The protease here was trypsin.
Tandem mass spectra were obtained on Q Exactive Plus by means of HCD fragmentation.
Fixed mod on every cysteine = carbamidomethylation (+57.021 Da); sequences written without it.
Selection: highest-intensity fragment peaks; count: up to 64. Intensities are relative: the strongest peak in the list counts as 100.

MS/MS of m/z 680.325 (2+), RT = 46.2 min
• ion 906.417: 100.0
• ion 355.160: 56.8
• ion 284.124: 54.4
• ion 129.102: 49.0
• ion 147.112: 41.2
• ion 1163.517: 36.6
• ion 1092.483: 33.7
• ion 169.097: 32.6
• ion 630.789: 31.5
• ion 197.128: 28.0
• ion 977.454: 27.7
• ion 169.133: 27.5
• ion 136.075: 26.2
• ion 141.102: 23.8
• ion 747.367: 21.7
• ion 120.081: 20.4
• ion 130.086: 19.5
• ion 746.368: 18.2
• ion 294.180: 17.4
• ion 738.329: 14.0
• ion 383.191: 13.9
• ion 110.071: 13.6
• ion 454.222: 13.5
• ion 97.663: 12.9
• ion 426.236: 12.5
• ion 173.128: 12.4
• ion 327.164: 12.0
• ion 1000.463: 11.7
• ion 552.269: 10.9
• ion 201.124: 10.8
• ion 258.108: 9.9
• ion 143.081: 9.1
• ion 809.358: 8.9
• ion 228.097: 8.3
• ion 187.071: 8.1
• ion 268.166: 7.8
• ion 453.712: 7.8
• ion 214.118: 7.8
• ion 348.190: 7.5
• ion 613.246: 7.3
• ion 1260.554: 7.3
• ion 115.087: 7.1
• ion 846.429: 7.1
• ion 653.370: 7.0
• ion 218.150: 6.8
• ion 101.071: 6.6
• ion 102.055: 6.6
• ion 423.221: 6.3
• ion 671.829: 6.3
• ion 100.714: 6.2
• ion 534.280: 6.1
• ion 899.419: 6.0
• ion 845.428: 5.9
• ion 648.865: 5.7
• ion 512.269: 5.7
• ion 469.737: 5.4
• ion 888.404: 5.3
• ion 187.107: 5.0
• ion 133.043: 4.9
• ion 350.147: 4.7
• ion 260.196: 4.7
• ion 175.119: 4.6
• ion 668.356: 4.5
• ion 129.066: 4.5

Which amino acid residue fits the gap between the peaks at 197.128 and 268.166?
Observed 71.038, residue mass 71.037, matched to alanine (A).

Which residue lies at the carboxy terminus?
Lysine, written K.

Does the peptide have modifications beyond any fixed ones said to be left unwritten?
Yes. On the peptide: deamidation on Q10.

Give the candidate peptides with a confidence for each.
VPADAPAGEQ(+0.98)EFK (98%)

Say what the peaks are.
101.07: internal AG-CO
102.06: E immonium
120.08: F immonium
129.07: internal AG
129.10: y1-H2O
130.09: y1-NH3
141.10: internal PA-CO
147.11: y1
169.10: internal PA
169.13: a2
187.07: internal AD
197.13: b2
258.11: internal ADA
268.17: b3
284.12: internal PAD
294.18: y2
355.16: internal PADA
383.19: b4
423.22: y3
453.71: y8(2+)
552.27: y4
613.25: internal PAGEQ(+0.98)E
630.79: y12(2+)
738.33: y6
809.36: y7
888.40: y8-H2O
906.42: y8
977.45: y9
1092.48: y10
1163.52: y11

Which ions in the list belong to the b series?
b2, b3 and b4.

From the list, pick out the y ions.
y1, y2, y3, y4, y6, y7, y8, y9, y10, y11 and y12.